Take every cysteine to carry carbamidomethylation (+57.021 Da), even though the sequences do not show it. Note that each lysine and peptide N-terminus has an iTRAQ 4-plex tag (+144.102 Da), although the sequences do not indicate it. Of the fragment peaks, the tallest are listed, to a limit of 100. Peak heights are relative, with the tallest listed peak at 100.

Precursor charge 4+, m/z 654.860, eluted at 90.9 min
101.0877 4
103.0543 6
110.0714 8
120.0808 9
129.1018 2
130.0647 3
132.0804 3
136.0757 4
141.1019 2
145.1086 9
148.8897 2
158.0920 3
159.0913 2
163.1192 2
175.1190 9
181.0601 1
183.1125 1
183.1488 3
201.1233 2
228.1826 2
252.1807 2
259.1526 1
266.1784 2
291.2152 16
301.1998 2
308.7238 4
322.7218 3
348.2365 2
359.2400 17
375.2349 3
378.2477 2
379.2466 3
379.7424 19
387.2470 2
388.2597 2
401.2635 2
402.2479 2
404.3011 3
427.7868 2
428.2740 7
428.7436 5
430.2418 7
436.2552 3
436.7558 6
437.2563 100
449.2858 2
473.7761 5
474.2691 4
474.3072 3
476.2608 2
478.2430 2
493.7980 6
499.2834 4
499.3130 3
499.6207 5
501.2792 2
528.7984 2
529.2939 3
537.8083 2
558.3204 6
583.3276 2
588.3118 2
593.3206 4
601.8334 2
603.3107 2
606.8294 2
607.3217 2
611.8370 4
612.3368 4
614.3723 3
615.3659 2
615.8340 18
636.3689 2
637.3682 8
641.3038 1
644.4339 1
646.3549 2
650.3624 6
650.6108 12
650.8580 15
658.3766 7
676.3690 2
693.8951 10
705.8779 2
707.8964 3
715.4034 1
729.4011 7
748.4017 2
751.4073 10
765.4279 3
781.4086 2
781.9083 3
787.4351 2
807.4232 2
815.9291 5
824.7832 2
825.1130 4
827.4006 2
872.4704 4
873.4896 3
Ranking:
#1 NKLNDLEDALQQAKEDLAR (near certain, 99%)
Modified residues: only the fixed ones; Explained intensity: 59%; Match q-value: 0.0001
Peak assignments: whole tag = 145.1086, y1-NH3 = 158.0920, y1 = 175.1190, b1 = 259.1526, b2²⁺ = 266.1784, b3²⁺ = 322.7218, y3 = 359.2400, b4²⁺ = 379.7424, internal-KE = 402.2479, b5-NH3²⁺ = 428.7436, b5²⁺ = 437.2563, y7²⁺ = 473.7761, y4 = 474.2691, b6²⁺ = 493.7980, y12³⁺ = 501.2792, y8-H2O²⁺ = 528.7984, y8-NH3²⁺ = 529.2939, y8²⁺ = 537.8083, b7²⁺ = 558.3204, internal-AKED = 588.3118, y9-NH3²⁺ = 593.3206, y9²⁺ = 601.8334, y5 = 603.3107, b8-H2O²⁺ = 606.8294, b8-NH3²⁺ = 607.3217, b8²⁺ = 615.8340, b3 = 644.4339, precursor-H2O⁴⁺ = 650.3624, precursor-NH3⁴⁺ = 650.6108, precursor-NH3⁴⁺+i = 650.8580, y10²⁺ = 658.3766, y11²⁺ = 693.8951, b10²⁺ = 707.8964, y12²⁺ = 751.4073, y13-NH3²⁺ = 807.4232, y13²⁺ = 815.9291, y14²⁺ = 872.4704

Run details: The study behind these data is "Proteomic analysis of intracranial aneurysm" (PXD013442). Sample origin: Homo sapiens. Pooled tissue disrupted in liquid nitrogen, lysed in 0.5% SDS/100 mM TEAB, BCA assay; serum pooled and depleted with MARS-14 column; iTRAQ labelling; LC-MS/MS on LTQ Orbitrap. Digestion was done with trypsin. MS2 spectra: HCD, acquired on LTQ Orbitrap.